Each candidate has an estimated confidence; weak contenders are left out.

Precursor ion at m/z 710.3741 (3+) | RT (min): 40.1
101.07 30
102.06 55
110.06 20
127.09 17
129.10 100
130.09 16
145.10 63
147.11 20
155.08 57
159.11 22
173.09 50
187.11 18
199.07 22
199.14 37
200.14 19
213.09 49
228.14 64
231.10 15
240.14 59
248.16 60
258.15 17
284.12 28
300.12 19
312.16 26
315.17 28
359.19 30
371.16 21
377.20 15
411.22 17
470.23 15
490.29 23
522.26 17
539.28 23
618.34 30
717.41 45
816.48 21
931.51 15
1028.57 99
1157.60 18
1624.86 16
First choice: ATESVQVEKEPDVVQIETK
Conf.: very high, 99%
Molecular formula: C91H153N23O35
Error: +4.9 ppm
Intensity explained: 90%
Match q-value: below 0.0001
Order taken from the database: A1-T2, E3-K9
Peak assignments:
- imm(Q), 101.07
- imm(E), 102.06
- y1-H2O, 129.10
- y1-NH3, 130.09
- a2, 145.10
- y1, 147.11
- b2-H2O, 155.08
- SV-CO internal, 159.11
- b2, 173.09
- SV internal, 187.11
- VQ-CO internal, 200.14
- PD internal, 213.09
- VQ internal, 228.14
- TE internal, 231.10
- EK-H2O internal, 240.14
- y2, 248.16
- EK internal, 258.15
- b3-H2O, 284.12
- PDV internal, 312.16
- SVQ internal, 315.17
- y3-H2O, 359.19
- b4-H2O, 371.16
- y3, 377.20
- PDVV internal, 411.22
- b5-H2O, 470.23
- y4, 490.29
- PDVVQ internal, 539.28
- y5, 618.34
- y6, 717.41
- y7, 816.48
- y8, 931.51
- y9, 1028.57
- y10, 1157.60
- y14-NH3, 1624.86

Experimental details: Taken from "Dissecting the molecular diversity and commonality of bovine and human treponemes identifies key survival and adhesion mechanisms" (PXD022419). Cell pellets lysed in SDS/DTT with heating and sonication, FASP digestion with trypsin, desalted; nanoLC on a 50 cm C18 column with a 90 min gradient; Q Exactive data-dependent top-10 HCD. Conditions of this sample: material: cell pellet. Cleavage enzyme: trypsin. Instrument | Q Exactive.